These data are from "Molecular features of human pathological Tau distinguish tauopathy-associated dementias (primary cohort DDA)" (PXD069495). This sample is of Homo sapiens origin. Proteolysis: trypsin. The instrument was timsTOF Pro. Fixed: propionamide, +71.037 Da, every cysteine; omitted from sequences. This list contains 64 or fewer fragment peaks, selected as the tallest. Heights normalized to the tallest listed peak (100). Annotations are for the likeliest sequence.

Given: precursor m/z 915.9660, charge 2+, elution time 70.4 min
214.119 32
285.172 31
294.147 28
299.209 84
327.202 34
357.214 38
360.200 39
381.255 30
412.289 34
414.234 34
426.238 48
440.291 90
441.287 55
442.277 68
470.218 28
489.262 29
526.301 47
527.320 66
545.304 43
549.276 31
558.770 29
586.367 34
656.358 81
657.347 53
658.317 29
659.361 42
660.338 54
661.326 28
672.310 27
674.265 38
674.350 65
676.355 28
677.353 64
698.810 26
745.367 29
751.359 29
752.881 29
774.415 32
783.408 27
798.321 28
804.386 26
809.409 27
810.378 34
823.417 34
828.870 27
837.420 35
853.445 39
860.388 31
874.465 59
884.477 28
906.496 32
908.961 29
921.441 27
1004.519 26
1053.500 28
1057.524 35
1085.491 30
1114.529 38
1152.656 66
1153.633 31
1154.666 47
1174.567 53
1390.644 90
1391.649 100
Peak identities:
545.30  y5
674.35  y6
874.47  y8
1174.57  y11
1390.64  y13
837.42  y16(2+)
214.12  b3
327.20  b4
440.29  b5
527.32  b6
656.36  b7
1057.52  b11
809.41  b9-H2O
299.21  a4
412.29  a5
1391.65  y13 13C
Leading candidate: GVGIISEGNETVEDIAAR picked at isotope +1 (90%)
PTMs: none; Chemical formula: C76H128N22O30; Explained intensity: 35%; Backbone bonds with an ion: 10 of 17; Order taken from the database: G1-V2, G8-E10, D14-R18